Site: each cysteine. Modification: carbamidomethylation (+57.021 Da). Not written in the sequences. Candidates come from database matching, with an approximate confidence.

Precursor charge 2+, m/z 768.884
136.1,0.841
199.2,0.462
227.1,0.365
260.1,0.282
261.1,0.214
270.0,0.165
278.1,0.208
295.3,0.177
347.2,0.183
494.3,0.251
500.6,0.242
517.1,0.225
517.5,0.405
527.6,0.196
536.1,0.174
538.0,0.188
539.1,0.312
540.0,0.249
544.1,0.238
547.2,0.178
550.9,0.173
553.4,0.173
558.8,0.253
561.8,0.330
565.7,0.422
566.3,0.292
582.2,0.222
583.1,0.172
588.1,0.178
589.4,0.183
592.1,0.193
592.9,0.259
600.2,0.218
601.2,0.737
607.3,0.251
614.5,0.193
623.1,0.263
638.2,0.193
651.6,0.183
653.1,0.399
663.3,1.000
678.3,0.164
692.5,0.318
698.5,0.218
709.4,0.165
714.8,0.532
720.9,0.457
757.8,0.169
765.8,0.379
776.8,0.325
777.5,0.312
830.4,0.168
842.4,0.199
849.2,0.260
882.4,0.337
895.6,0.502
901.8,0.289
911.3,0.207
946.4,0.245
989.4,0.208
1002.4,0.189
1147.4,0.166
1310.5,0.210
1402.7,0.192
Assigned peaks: imm Y at 136.1; a2 at 199.2; b2 at 227.1; y2 at 260.1; y9^2 at 517.5; y5 at 601.2; y7 at 849.2; y8 at 946.4; y10 at 1147.4; y11 at 1310.5
Rank 1: LLYNSPM(+15.99)TPEDLK 99%
PTMs: oxidation on M7; Monoisotopic mass: 1535.7541 Da; Backbone bonds with an ion: 7 of 12; Neutral mass: 1535.753 Da

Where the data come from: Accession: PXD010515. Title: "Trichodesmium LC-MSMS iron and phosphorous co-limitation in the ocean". The biological source of the sample is Trichodesmium erythraeum IMS101. Conditions of this sample: strain: IMS101. Cleavage enzyme: trypsin. The experiment used Orbitrap Fusion as its mass spectrometer. Low-resolution MS/MS; allow 0.5 m/z on fragment masses.